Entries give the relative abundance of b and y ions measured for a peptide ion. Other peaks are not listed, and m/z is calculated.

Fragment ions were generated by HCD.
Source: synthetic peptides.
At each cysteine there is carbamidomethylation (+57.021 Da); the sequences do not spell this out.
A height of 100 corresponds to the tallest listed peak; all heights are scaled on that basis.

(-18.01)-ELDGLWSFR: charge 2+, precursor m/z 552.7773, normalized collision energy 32
175.1190   11 (y1); 225.1234   33 (b2); 322.1874   12 (y2); 340.1503   26 (b3); 397.1718   77 (b4);
409.2194   58 (y3); 510.2558   6 (b5); 595.2987   100 (y4); 696.3351   7 (b6); 708.3828   6 (y5);
765.4042   9 (y6); 880.4312   7 (y7)

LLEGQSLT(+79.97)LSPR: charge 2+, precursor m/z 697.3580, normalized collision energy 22
175.1190   6 (y1); 227.1754   54 (b2); 272.1717   68 (y2); 356.2180   23 (b3); 359.2037   100 (y3);
413.2395   4 (b4); 472.2878   16 (y4); 541.2980   20 (b5); 584.2739   81 (y10++); 628.3301   8 (b6);
640.8159   23 (y11++); 653.3018   26 (y5); 741.4141   7 (b7); 766.3859   20 (y6); 853.4179   53 (y7);
981.4765   10 (y8); 1035.5122   18 (b9); 1038.4979   59 (y9); 1122.5442   14 (b10); 1167.5405   45 (y10)

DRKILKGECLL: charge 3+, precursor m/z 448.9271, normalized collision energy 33
132.1019   76 (y1); 245.1860   7 (y2); 257.1608   2 (b4++); 272.1353   5 (b2); 313.7029   2 (b5++);
377.7503   9 (b6++); 400.2303   9 (b3); 406.2610   4 (b7++); 470.7823   19 (b8++); 513.3143   16 (b4);
550.7977   100 (b9++); 607.3397   40 (b10++); 626.3984   18 (b5); 754.4934   11 (b6); 811.5148   2 (b7);
940.5574   5 (b8)

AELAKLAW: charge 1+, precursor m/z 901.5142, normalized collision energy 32
201.0870   35 (b2); 205.0972   6 (y1); 314.1711   95 (b3); 385.2082   59 (b4); 513.3031   24 (b5);
517.3133   24 (y4); 588.3504   6 (y5); 626.3872   100 (b6); 697.4243   63 (b7); 701.4344   5 (y6)

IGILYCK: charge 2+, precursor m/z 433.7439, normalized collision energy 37
147.1128   12 (y1); 171.1128   25 (b2); 284.1969   33 (b3); 307.1435   100 (y2); 470.2068   46 (y3);
583.2908   24 (y4); 696.3749   3 (y5); 753.3964   16 (y6)

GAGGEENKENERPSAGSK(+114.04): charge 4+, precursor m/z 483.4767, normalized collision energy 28
129.0659   19 (b2); 186.0873   3 (b3); 261.1557   6 (y1); 348.1878   3 (y2); 473.2411   1 (y8++);
520.5851   2 (y13+++); 530.2625   1 (y9++); 557.5837   7 (b17+++); 563.5993   75 (y14+++); 582.6065   100 (y15+++);
601.6136   29 (y16+++); 625.2927   1 (y17+++); 658.8313   2 (y11++); 728.3266   7 (b14++); 743.3318   2 (b8);
763.8452   3 (b15++); 835.8719   2 (b17++); 844.8953   13 (y14++); 873.4061   1 (y15++)

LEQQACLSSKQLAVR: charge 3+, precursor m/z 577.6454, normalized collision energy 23
175.1190   1 (y1); 243.1339   38 (b2); 345.2245   4 (y3); 371.1925   8 (b3); 401.2507   2 (y7++);
444.7667   6 (y8++); 458.3085   3 (y4); 499.2511   4 (b4); 501.3087   4 (y9++); 570.2882   2 (b5);
581.3240   15 (y10++); 586.3671   3 (y5); 616.8427   34 (y11++); 637.3139   1 (b11++); 680.8719   38 (y12++);
744.9012   100 (y13++); 809.4225   23 (y14++); 888.5261   1 (y8)

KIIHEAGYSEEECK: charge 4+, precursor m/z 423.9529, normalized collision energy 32
147.1128   44 (y1); 242.1863   7 (b2); 307.1435   100 (y2); 311.1896   13 (b5++); 346.7081   14 (b6++);
355.2704   8 (b3); 375.2189   51 (b7++); 436.1860   31 (y3); 456.7505   26 (b8++); 492.3293   14 (b4);
500.2665   17 (b9++); 565.2286   79 (y4); 692.4090   8 (b6); 694.2712   11 (y5); 749.4304   38 (b7);
912.4938   17 (b8); 999.5258   6 (b9)

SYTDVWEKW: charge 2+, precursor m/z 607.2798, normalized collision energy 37
205.0972   28 (y1); 251.1026   68 (b2); 333.1921   100 (y2); 352.1503   12 (b3); 462.2347   36 (y3);
467.1772   10 (b4); 566.2457   5 (b5); 648.3140   33 (y4); 747.3824   15 (y5); 752.3250   4 (b6);
862.4094   9 (y6); 963.4570   20 (y7)

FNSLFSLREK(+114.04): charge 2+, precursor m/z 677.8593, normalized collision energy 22
261.1557   14 (y1); 262.1186   34 (b2); 349.1506   23 (b3); 390.1983   12 (y2); 462.2347   17 (b4);
546.2994   23 (y3); 547.3036   18 (y8++); 604.3251   7 (y9++); 609.3031   10 (b5); 659.3835   19 (y4);
746.4155   67 (y5); 893.4839   100 (y6); 965.5203   13 (b8); 1006.5680   20 (y7); 1093.6000   50 (y8);
1094.5629   27 (b9)

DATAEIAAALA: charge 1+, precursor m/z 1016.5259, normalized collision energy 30
288.1190   13 (b3); 359.1561   26 (b4); 488.1987   100 (b5); 601.2828   44 (b6); 672.3199   74 (b7);
743.3570   78 (b8); 814.3941   43 (b9)

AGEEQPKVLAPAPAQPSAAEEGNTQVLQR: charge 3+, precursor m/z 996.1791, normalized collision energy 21
175.1190   10 (y1); 258.1085   2 (b3); 303.1775   13 (y2); 387.1510   4 (b4); 416.2616   24 (y3);
512.2771   1 (b10++); 515.2096   11 (b5); 515.3300   12 (y4); 560.8035   4 (b11++); 587.2966   1 (y10++);
596.3220   9 (b12++); 622.8151   1 (y11++); 643.3886   8 (y5); 644.8484   7 (b13++); 658.3337   1 (y12++);
680.3670   11 (b14++); 740.3574   1 (b7); 744.3963   43 (b15++); 750.3761   100 (y14++); 792.9227   4 (b16++);
814.4053   9 (y15++); 836.4387   2 (b17++); 839.4258   5 (b8); 858.4792   7 (y7); 871.9572   6 (b18++);
898.4503   57 (y17++); 907.4758   10 (b19++); 915.5007   23 (y8); 952.5098   15 (b9); 971.9971   7 (b20++);
982.4952   21 (y19++); 1018.0138   8 (y20++); 1023.5469   38 (b10); 1036.5184   7 (b21++); 1044.5432   15 (y9);
1065.0291   2 (b22++); 1122.0505   2 (b23++); 1172.5745   3 (b24++); 1173.5858   18 (y10); 1191.6368   55 (b12);
1236.6639   6 (y24++); 1244.6229   14 (y11); 1286.1379   5 (b26++); 1315.6600   4 (y12); 1342.6799   2 (b27++);
1359.7267   9 (b14); 1402.6921   4 (y13); 1487.7853   26 (b15); 1499.7449   47 (y14); 1627.8035   2 (y15);
1795.8933   1 (y17)